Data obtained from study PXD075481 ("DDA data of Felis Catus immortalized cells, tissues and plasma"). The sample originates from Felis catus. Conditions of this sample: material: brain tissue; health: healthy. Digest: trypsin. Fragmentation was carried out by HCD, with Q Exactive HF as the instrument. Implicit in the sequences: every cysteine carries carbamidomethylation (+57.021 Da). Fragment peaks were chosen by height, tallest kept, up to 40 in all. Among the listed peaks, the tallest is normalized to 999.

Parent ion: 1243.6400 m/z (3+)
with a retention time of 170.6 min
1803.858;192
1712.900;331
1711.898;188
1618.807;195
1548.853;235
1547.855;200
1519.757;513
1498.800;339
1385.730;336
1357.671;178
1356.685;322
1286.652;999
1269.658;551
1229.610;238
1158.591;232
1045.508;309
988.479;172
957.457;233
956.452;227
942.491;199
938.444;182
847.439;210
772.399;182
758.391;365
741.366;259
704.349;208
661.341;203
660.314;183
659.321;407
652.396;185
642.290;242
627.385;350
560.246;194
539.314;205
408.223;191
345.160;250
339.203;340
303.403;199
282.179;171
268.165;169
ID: NVMASGVVPQISLIMGPCAGGAVYSPALTDFTFMVK
Confidence in the match: probable, 90%
Mods: only the fixed ones | Calculated mass: 3727.8486 Da | Share of listed intensity explained: 38% | From protein: Propionyl-CoA carboxylase beta chain, mitochondrial (PCCB, A0ABI7ZH36) | Taxon: Felis catus | Stretches of unproven order: N1-M3, A4-G6, P9-A22, P26-L28, T29-D30, F31-K36
Identified fragments:
y6+: 772.399
y8+: 988.479
y11+: 1269.658
y12+: 1356.685
y13+: 1519.757
y14+: 1618.807
b3+: 345.160
b6+: 560.246
b7+: 659.321
b8+: 758.391
b7-NH3+: 642.290
b8-NH3+: 741.366
internal PAL: 282.179
internal PQI: 339.203